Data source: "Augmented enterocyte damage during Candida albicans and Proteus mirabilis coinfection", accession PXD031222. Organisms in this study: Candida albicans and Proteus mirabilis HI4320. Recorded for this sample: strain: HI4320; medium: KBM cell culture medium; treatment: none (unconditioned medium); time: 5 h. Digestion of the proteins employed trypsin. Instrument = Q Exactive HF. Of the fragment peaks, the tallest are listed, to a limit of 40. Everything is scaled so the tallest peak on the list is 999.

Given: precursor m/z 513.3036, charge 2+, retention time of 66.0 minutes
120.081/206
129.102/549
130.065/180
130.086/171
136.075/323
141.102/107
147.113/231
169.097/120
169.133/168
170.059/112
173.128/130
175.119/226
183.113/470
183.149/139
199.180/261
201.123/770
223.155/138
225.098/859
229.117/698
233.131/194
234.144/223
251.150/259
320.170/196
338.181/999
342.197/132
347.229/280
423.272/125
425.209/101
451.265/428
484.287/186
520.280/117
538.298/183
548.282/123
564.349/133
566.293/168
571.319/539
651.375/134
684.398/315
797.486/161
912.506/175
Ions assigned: y1 = 147.113 | y2 = 234.144 | y3 = 347.229 | y4 = 484.287 | y5 = 571.319 | y6 = 684.398 | y7 = 797.486 | y8 = 912.506 | b2 = 229.117 | b3 = 342.197 | y1-H2O = 129.102 | y1-NH3 = 130.086 | a2 = 201.123 | int(ISH-H2O) = 320.170 | int(ISH) = 338.181 | int(LISH) = 451.265
Assignment: LDLISHISK [near certain]
PTMs: none
Molecular formula: C46H80N12O14
Precursor mass error: +0.9 ppm
Explained intensity: 55%
Backbone bonds with an ion: 8 of 8
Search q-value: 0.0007